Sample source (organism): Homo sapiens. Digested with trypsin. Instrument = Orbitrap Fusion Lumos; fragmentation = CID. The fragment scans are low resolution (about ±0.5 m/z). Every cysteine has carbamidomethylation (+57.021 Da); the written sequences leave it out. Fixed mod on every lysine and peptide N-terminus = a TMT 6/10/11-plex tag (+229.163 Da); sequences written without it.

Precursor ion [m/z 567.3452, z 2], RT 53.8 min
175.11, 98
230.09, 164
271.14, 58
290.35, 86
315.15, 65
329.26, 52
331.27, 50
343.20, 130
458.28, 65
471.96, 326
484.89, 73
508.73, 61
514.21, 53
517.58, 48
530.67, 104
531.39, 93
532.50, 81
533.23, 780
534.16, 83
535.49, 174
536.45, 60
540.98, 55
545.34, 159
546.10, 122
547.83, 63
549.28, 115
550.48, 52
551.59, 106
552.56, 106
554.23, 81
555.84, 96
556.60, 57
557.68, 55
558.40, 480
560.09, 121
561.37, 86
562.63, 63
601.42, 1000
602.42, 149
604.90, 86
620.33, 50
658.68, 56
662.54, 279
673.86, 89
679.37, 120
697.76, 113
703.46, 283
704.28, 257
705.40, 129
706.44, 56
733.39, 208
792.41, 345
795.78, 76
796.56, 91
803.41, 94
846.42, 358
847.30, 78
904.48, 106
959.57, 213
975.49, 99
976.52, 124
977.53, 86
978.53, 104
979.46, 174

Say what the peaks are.
175.11 y1, 271.14 y2-17, 331.27 b1, 533.23 b3, 534.16 b3 13C, 558.40 precursor-18^2, 601.42 y5, 602.42 y5 13C, 620.33 b4, 733.39 b5, 803.41 y7, 846.42 b6, 847.30 b6 13C, 959.57 b7

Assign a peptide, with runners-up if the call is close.
TSDSLLLR
Certainty: 99%

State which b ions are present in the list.
b1, b3, b4, b5, b6 and b7.

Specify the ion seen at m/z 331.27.
The ion b1 gives the peak at m/z 331.27; it corresponds to the first residue (T), charge 1+.

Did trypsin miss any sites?
No site was missed.